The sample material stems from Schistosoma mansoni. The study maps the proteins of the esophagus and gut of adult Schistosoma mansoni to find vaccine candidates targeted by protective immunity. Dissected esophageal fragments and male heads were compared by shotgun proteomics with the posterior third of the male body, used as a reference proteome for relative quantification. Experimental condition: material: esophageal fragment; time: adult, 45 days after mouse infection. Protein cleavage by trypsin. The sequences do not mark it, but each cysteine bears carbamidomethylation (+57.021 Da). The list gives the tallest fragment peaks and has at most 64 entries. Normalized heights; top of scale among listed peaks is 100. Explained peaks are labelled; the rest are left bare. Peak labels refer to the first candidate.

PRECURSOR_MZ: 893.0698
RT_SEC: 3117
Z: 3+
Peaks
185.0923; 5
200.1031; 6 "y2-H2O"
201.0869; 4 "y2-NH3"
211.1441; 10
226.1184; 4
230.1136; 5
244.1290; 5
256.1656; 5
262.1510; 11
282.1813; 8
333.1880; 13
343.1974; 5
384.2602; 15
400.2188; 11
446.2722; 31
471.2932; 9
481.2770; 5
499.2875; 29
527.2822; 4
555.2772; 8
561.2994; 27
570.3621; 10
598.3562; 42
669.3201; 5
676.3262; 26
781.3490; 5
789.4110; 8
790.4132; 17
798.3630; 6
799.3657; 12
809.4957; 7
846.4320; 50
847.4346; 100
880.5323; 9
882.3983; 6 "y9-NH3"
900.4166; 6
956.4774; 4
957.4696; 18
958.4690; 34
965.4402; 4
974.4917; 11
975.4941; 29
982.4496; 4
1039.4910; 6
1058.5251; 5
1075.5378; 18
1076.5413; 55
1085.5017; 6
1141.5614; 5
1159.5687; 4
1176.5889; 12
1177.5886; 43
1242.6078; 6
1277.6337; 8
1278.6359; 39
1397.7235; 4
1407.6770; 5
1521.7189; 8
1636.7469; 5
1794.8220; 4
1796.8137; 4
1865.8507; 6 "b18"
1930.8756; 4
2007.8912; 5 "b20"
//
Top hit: TDNPGTFVHVDWTGHGGSAASTTYQA, possible, 60%
Observed mass: 2676.188 Da